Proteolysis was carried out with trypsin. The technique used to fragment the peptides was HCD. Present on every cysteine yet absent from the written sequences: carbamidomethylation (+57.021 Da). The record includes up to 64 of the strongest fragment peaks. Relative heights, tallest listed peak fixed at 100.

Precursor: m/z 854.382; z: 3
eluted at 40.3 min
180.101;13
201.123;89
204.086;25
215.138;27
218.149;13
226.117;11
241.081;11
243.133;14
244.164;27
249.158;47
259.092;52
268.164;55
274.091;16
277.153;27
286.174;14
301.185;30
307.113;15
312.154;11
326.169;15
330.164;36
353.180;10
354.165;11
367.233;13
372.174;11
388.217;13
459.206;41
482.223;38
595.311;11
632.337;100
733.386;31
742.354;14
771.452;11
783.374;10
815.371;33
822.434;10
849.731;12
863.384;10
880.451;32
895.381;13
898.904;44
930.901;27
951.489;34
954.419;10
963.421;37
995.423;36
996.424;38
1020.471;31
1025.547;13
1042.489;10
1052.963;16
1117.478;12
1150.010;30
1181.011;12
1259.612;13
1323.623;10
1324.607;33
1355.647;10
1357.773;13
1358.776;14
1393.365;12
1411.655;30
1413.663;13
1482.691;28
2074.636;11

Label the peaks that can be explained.
| m/z | ion |
|---|---|
| 632.337 | y6 |
| 201.123 | b2 |
| 259.092 | internal EE |
| 898.904 | y17-CH4SO++ |
| 459.206 | b4 |
| 963.421 | y18-CH4SO++ |
| 995.423 | y18++ |
| 330.164 | b3 |
| 951.489 | y9 |
| 815.371 | y15++ |
| 880.451 | y8 |
| 733.386 | y7 |
| 301.185 | y3 |
| 1411.655 | y13 |
| 1482.691 | y14 |
| 215.138 | internal EI-CO |
| 244.164 | y2 |
| 930.901 | y17++ |
| 243.133 | internal EI |
| 895.381 | y16++ |
| 388.217 | y4 |
| 1181.011 | y21++ |
| 312.154 | b3-H2O |
| 354.165 | internal EEI-H2O |
| 241.081 | internal EE-H2O |
| 372.174 | internal EEI |
| 863.384 | y16-CH4SO++ |
| 783.374 | y15-CH4SO++ |

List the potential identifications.
TVEEIEACM[Oxidation]AGCDKAFTPFSGPK
How sure: 99%

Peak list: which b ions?
b2, b3 and b4.

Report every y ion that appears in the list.
y2, y3, y4, y6, y7, y8, y9, y13, y14, y15, y16, y17, y18 and y21.

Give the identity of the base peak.
The peak at m/z 632.337 is the ion y6, which here means the last 6 residues (PFSGPK), charge 1+.

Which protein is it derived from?
Xaa-Pro dipeptidase (PEPD, P12955), residues 471 to 493.